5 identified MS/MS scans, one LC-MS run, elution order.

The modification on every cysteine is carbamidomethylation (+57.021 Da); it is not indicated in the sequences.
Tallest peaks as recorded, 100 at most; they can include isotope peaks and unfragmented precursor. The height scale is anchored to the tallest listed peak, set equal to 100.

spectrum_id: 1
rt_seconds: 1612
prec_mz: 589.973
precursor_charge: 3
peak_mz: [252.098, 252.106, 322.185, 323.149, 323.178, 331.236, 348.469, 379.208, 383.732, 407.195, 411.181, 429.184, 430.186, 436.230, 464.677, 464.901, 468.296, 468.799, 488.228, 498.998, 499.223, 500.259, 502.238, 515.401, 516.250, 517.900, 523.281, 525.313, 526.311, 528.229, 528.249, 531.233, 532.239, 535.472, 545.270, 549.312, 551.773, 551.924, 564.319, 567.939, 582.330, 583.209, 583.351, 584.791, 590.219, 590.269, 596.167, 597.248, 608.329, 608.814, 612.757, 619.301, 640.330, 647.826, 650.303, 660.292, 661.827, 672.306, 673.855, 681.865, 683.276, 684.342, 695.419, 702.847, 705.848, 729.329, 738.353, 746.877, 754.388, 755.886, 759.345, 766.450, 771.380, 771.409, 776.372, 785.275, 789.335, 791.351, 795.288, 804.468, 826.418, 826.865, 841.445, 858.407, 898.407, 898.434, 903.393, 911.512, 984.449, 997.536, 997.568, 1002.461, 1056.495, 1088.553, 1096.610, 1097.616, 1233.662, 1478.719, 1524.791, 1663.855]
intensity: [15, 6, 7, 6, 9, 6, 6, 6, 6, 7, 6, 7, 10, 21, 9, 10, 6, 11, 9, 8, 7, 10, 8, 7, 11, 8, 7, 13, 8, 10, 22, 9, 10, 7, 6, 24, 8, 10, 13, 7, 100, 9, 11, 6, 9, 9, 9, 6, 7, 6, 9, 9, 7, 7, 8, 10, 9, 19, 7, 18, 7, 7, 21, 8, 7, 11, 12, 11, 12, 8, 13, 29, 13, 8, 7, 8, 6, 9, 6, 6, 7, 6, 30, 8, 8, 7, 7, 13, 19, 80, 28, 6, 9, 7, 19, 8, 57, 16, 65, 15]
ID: SGVYQHVSGSALGGHAIK
How sure: 99%
Order taken from the database: S1-V3, G9-S10, A16-K18
Peak labels: y3 +AIK = 331.236 | y4 +H = 468.296 | y5 +G = 525.313 | y6 +G = 582.330 | y7 +L = 695.419 | y8 +A = 766.450 | y8 2+ = 383.732 | y11 +SGS = 997.536 | y12 +V = 1096.610 | y13 +H = 1233.662 | y15 +YQ = 1524.791 | b4 = 407.195 | b6 +QH = 672.306 | b7 +V = 771.380 | b8 +S = 858.407 | b10 +GS = 1002.461 | y13-H2O 2+ = 608.329 | y13-NH3 2+ = 608.814 | y15-NH3 2+ = 754.388 | y17-NH3 = 1663.855 | b9-NH3 = 898.407 | b10-H2O = 984.449 | b11-NH3 = 1056.495 | b11-H2O 2+ = 528.249 | b12-H2O 2+ = 584.791 | int(HAI) = 322.185 | int(GHAI) = 379.208 | int(YQH) = 429.184 | y12 M+1 = 1097.616

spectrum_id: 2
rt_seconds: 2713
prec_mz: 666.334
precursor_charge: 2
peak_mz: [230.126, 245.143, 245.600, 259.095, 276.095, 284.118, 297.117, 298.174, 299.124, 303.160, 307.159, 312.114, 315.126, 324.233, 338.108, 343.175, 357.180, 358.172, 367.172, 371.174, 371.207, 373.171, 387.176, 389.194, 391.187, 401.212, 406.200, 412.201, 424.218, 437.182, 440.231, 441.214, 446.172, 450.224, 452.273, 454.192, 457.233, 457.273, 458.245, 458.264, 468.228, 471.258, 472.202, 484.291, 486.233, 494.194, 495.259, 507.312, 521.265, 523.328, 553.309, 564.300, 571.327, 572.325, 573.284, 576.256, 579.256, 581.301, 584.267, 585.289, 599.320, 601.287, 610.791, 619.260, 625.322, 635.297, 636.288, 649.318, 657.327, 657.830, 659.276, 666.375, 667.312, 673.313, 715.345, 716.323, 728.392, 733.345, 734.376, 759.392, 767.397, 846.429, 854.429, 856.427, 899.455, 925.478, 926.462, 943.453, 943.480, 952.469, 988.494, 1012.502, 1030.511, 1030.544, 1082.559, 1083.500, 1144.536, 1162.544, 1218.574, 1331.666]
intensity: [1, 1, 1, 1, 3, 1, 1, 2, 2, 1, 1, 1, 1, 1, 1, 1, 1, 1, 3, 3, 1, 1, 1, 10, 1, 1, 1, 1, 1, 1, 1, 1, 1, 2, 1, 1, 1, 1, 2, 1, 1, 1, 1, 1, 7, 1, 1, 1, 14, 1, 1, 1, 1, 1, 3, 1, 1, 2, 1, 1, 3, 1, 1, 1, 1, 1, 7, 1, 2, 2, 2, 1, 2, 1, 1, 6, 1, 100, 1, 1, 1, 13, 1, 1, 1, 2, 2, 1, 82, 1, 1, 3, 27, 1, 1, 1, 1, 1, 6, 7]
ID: LGMSPLPDATSSR
How sure: 99%
Order taken from the database: G2-M3, T10-R13
Peak labels: y4 = 450.224 | y5 +A = 521.265 | y6 +D = 636.288 | y7 +P = 733.345 | y7 2+ = 367.172 | y8 +L = 846.429 | y9 +P = 943.480 | y10 +S = 1030.511 | y12 +GM = 1218.574 | b5 = 486.233 | b6 +L = 599.320 | y6-NH3 = 619.260 | y7-NH3 = 716.323 | y7-H2O 2+ = 358.172 | y9-H2O = 925.478 | y9-NH3 = 926.462 | y10-H2O = 1012.502 | y11-NH3 = 1144.536 | b4-H2O = 371.174 | b5-H2O = 468.228 | a5 = 458.245 | a6 = 571.327 | precursor-H2O 2+ = 657.327 | int(SPL) = 298.174 | int(PDATS) = 472.202 | a6 M+1 = 572.325 | precursor-H2O 2+ M+1 = 657.830

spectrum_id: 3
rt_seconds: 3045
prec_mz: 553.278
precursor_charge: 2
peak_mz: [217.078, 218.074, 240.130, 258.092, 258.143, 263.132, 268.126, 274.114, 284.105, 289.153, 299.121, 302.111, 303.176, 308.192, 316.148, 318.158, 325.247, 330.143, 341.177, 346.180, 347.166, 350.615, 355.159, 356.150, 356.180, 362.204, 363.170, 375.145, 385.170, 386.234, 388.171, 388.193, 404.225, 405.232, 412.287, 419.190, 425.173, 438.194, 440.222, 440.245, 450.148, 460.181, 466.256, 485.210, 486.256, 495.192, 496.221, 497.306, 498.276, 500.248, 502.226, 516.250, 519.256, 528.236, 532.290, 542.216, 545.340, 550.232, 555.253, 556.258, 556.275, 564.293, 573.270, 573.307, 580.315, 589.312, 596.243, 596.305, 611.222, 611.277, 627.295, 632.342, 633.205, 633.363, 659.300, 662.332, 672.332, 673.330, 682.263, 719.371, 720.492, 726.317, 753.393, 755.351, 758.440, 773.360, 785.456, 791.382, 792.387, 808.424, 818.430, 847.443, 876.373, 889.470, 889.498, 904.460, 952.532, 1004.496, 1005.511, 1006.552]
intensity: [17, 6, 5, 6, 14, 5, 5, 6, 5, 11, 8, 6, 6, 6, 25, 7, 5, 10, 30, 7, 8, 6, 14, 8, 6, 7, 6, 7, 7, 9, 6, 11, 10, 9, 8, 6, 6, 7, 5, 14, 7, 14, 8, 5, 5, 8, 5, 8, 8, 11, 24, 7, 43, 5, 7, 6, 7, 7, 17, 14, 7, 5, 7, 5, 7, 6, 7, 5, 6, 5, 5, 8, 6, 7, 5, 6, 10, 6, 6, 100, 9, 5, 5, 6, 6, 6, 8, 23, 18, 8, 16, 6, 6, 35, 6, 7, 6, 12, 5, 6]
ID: TDAVSLDWAK
How sure: 99%
Order taken from the database: W8-K10
Peak labels: y3 +WAK = 404.225 | y4 +D = 519.256 | y5 +L = 632.342 | y6 +S = 719.371 | y7 +V = 818.430 | y8 +A = 889.470 | y9 +D = 1004.496 | b2 +TD = 217.078 | y4-NH3 = 502.226 | int(AVS-H2O) = 240.130 | int(AVS) = 258.143 | int(SLD) = 316.148

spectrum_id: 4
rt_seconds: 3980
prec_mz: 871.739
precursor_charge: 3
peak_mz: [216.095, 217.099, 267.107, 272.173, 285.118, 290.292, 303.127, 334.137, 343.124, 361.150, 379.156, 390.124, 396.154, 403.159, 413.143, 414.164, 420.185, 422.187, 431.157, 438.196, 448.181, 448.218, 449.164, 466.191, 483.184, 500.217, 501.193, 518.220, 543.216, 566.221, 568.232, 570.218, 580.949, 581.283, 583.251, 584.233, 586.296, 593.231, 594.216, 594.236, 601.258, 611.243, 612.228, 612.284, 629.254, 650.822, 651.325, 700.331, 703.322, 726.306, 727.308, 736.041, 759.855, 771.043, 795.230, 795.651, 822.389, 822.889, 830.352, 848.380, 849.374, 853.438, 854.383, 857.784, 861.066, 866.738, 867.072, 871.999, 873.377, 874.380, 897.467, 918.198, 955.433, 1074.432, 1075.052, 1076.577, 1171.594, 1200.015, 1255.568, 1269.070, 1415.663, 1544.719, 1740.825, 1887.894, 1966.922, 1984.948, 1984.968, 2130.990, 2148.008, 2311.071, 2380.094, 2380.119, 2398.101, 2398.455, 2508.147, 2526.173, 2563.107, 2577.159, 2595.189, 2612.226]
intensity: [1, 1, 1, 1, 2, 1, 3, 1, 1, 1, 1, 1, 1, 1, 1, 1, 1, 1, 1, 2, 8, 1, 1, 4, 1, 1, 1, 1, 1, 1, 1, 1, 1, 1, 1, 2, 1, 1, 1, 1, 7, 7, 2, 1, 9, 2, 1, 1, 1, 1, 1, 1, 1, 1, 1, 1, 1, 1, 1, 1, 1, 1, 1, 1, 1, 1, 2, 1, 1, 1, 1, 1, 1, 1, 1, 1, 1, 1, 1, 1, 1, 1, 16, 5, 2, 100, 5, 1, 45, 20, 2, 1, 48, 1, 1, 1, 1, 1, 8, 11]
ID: SQSYYPFPVEDEQECLNVRPR
How sure: 90%
Order taken from the database: V9-E10, Q13-R19, P20-R21
Peak labels: y2 +PR = 272.173 | y9 = 1171.594 | y9 2+ = 586.296 | y10 2+ +E = 650.822 | y11 +D = 1415.663 | y13 2+ +VE = 822.389 | y14 +P = 1740.825 | y15 +F = 1887.894 | y16 +P = 1984.948 | y17 +Y = 2148.008 | y18 +Y = 2311.071 | y19 +S = 2398.101 | y20 +Q = 2526.173 | b2 +SQ = 216.095 | b3 +S = 303.127 | b4 +Y = 466.191 | b5 +Y = 629.254 | b6 +P = 726.306 | b7 +F = 873.377 | y7-NH3 = 897.467 | y16-H2O = 1966.922 | y17-NH3 = 2130.990 | y19-H2O = 2380.094 | y20-H2O = 2508.147 | b3-H2O = 285.118 | b4-H2O = 448.181 | b4-NH3 = 449.164 | b5-H2O = 611.243 | b5-NH3 = 612.228 | a4 = 438.196 | a5 = 601.258 | int(SYY-H2O) = 396.154 | int(SYY) = 414.164 | y10 2+ M+1 = 651.325 | y13 2+ M+1 = 822.889 | b7 M+1 = 874.380

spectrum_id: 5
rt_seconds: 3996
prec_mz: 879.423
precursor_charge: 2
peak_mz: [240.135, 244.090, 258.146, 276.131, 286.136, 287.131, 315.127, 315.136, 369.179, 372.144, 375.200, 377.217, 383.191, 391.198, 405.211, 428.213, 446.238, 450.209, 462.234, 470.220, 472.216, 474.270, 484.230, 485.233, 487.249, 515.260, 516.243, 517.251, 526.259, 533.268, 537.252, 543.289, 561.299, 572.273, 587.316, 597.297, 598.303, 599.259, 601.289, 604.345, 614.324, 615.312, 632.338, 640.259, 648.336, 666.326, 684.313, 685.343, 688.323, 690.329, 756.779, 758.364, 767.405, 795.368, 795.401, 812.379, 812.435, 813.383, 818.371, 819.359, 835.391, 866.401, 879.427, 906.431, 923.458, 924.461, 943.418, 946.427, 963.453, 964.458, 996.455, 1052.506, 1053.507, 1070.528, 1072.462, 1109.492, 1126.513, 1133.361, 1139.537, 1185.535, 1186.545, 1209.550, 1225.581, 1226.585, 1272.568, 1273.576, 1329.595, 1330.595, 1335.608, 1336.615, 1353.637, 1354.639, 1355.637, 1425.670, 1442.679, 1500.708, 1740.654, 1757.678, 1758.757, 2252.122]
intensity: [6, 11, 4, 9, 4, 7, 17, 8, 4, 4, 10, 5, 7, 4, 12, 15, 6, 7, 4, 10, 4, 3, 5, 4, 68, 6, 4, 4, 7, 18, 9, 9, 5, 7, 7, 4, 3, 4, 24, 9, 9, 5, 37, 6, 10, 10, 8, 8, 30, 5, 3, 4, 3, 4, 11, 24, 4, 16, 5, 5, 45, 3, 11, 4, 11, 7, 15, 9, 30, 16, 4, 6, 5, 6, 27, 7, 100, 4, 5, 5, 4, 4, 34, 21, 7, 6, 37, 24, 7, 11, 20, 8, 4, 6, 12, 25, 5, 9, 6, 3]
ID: ASVFQVYQFSNPENK
How sure: 99%
Order taken from the database: A1-V3, P12-K15
Peak labels: y4 = 487.249 | y5 +N = 601.289 | y6 +S = 688.323 | y7 +F = 835.391 | y8 +Q = 963.453 | y9 +Y = 1126.513 | y10 +V = 1225.581 | y11 +Q = 1353.637 | y12 +F = 1500.708 | b3 +ASV = 258.146 | b4 +F = 405.211 | b5 +Q = 533.268 | b6 +V = 632.338 | b7 +Y = 795.401 | b8 +Q = 923.458 | b9 +F = 1070.528 | y4-NH3 = 470.220 | y7-NH3 = 818.371 | y8-NH3 = 946.427 | y9-NH3 = 1109.492 | y11-NH3 = 1336.615 | b3-H2O = 240.135 | b5-H2O = 515.260 | b5-NH3 = 516.243 | b6-H2O = 614.324 | b6-NH3 = 615.312 | b8-NH3 = 906.431 | b10-H2O = 1139.537 | a4 = 377.217 | a6 = 604.345 | a7 = 767.405 | precursor 2+ = 879.427 | int(FQ) = 276.131 | int(VFQ) = 375.200 | int(QVY) = 391.198 | int(SVFQ) = 462.234 | int(VFQV) = 474.270 | b8 M+1 = 924.461 | y8 M+1 = 964.458 | y10 M+1 = 1226.585 | y11 M+1 = 1354.639 | y11 M+2 = 1355.637
Probably co-isolated: GDAAIGSLEMQFSDSTK (2+), giving b3 = 244.090 | b4 = 315.127 | b5 = 428.213 | b6 = 485.233 | y5 = 537.252 | y6 = 684.313 | y7 = 812.379 | y8 = 943.418 | y9 = 1072.462 | y10 = 1185.535 | y11 = 1272.568 | y12 = 1329.595 | y13 = 1442.679

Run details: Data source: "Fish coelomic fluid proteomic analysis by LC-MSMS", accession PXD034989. Protease used: trypsin. Analysis was carried out on timsTOF Pro.